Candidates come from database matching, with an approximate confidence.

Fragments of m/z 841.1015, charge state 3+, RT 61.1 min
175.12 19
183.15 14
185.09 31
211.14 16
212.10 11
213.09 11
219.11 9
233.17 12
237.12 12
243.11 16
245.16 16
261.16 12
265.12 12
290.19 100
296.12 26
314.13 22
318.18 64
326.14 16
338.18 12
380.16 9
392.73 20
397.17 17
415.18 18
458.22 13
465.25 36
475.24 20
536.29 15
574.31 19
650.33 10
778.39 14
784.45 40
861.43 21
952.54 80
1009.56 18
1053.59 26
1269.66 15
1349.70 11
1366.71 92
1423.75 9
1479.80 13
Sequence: (cam)-IFFANQTYLPSETPAPLVHYR - 0.75; none of these - 0.25
Observed mass: 2520.283 Da
Fragment ions: 175.12 (y1), 338.18 (y2), 475.24 (y3), 574.31 (y4), 784.45 (y6), 392.73 (y6 2+), 952.54 (y8), 1053.59 (y9), 1269.66 (y11), 1366.71 (y12), 1479.80 (y13), 318.18 (b2), 465.25 (b3), 536.29 (b4), 650.33 (b5), 778.39 (b6), 458.22 (y3-NH3), 861.43 (b7-H2O), 290.19 (a2), 183.15 (internal LP-CO), 185.09 (internal PS), 211.14 (internal LP), 219.11 (internal FA), 237.12 (internal TY-CO), 243.11 (internal NQ), 265.12 (internal TY), 296.12 (internal PSE-H2O), 314.13 (internal PSE), 415.18 (internal PSET)

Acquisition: The peptides come from proteins digested with trypsin. The method of fragmentation was HCD.